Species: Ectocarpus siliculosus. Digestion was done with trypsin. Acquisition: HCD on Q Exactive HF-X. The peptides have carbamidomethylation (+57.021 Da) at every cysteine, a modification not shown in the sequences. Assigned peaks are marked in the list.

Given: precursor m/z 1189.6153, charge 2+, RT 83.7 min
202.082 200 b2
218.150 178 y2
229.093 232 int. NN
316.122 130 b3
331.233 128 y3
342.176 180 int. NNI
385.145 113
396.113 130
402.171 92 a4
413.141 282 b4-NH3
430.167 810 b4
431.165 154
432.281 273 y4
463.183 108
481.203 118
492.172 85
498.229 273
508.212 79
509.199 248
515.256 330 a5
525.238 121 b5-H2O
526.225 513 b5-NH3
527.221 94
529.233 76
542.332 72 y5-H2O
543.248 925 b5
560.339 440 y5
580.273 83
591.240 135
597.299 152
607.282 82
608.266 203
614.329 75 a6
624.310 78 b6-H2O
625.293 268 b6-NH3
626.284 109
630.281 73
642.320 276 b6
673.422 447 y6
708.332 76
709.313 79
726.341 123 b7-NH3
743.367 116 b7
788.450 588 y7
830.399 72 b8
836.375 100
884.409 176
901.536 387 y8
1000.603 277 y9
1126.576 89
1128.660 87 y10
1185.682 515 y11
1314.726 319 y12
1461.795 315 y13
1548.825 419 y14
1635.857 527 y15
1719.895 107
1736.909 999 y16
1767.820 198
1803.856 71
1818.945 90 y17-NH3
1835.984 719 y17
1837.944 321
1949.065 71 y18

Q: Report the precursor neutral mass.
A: 2377.216 Da, which is the difference m/z − 1.00728 multiplied by 2.

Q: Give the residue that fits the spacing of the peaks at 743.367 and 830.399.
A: Taking the difference yields 87.032, in agreement with serine (S), residue mass 87.032.

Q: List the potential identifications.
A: SNNNIVTSSFEGQVIDIQTLAK (prob. 0.99)

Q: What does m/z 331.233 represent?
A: For m/z 331.233, the assignment is y3: the last 3 residues (LAK), charge 1+.